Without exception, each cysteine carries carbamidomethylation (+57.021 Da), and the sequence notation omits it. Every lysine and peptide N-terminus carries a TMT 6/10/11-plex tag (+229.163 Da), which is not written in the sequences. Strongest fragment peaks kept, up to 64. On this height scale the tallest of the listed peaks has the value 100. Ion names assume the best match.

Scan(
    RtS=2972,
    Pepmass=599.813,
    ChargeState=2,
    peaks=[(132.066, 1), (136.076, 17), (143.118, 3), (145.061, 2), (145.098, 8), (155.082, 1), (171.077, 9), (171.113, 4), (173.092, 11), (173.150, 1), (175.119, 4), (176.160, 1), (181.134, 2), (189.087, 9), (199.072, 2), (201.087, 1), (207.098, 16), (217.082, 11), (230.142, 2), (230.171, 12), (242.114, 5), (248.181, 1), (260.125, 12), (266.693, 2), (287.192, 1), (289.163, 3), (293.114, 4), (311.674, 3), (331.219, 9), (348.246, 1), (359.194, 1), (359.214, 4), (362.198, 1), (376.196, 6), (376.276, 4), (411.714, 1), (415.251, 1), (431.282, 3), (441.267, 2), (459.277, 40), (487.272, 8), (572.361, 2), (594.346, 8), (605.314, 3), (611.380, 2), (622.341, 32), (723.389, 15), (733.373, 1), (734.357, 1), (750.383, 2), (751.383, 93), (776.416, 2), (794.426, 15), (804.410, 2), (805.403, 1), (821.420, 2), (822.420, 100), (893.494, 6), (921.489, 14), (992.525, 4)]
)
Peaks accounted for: 136.076 imm Y, 143.118 int(AV-CO), 145.098 int(AT-CO), 155.082 int(AT-H2O), 171.113 int(AV), 173.092 int(AT), 189.087 y2-H2O, 201.087 int(EA), 207.098 y2, 230.171 whole tag, 260.125 y3-H2O, 293.114 int(YE), 331.219 b1, 359.194 y4-H2O, 431.282 a2, 441.267 b2-H2O, 459.277 b2, 594.346 a3, 605.314 b3-NH3, 622.341 b3, 723.389 a4, 733.373 b4-H2O, 734.357 b4-NH3, 751.383 b4, 794.426 a5, 804.410 b5-H2O, 822.420 b5, 893.494 a6, 921.489 b6, 992.525 b7
Ranking:
- TQYEAVATS	0.99
Modifications: only the fixed ones | Chemical formula: C49[13C]4H84N11[15N]O19 | Calculated monoisotopic mass: 1197.6080 Da | Organism: Mus musculus | Termini: one end was not made by the enzyme

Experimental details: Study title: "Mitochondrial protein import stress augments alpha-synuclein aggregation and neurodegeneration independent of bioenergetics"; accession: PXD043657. Material from Mus musculus was analysed. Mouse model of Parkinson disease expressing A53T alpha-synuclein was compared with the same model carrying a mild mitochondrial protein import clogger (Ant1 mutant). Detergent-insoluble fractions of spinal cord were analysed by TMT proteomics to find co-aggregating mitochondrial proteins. Recorded for this sample: material: spinal cord, Triton X-100 insoluble fraction; extract: 0.5% Triton X-100 insoluble fraction. Peptides were produced with trypsin as the protease. MS used: Orbitrap Fusion Lumos.